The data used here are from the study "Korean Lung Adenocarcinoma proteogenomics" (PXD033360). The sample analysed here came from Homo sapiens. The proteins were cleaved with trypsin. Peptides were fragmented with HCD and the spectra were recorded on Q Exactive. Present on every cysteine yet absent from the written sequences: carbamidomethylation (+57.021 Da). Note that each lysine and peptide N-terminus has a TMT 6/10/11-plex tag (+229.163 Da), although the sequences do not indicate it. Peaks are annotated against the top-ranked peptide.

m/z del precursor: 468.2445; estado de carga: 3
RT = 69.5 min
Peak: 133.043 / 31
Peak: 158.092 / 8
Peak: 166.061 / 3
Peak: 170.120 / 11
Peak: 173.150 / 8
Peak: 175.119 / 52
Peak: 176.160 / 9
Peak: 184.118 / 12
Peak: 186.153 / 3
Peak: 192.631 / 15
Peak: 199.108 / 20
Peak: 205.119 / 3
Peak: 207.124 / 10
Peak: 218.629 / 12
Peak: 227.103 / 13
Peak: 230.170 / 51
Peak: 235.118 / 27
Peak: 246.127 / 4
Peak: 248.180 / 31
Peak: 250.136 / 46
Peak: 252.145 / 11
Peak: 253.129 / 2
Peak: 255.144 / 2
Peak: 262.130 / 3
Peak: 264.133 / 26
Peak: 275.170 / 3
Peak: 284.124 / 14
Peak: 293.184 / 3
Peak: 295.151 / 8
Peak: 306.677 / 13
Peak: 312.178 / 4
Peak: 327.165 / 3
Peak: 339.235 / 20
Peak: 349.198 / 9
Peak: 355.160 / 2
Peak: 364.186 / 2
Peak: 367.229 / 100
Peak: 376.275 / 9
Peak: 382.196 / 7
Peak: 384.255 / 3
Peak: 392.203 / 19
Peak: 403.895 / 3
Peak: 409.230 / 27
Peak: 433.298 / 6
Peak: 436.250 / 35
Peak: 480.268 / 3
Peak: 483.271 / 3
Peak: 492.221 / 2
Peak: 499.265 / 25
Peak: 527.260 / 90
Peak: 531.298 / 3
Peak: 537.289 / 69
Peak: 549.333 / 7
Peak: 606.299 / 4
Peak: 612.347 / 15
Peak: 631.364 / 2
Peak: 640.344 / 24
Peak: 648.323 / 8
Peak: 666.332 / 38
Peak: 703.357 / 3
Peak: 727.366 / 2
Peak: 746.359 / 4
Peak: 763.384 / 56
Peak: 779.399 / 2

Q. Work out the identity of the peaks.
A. y1 +R 175.119, y2 +H 312.178, y3 +P 409.230, y3 2+ 205.119, y4 +A 480.268, y5 +G 537.289, y6 +E 666.332, y7 +P 763.384, y7 2+ 382.196, b1 +H 367.229, b1 2+ 184.118, b2 +C 527.260, b2 2+ 264.133, b3 +L 640.344, y1-NH3 158.092, y2-NH3 295.151, y3-NH3 392.203, y6-H2O 648.323, y7-NH3 746.359, a1 339.235, a2 499.265, a3 612.347, int PE-CO 199.108, int PH-CO 207.124, int PE 227.103, int PH 235.118, int PEG 284.124, int PEGA 355.160, immonium C(cam) 133.043, whole tag 230.170

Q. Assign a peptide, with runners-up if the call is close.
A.
#1 HCLPEGAPHR: 0.99

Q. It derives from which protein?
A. Nidogen-2 (NID2, Q14112), residues 522 to 531.

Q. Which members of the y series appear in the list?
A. y1, y2, y3, y4, y5, y6 and y7.

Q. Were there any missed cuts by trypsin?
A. No, none.

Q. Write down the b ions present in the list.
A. b1, b2 and b3.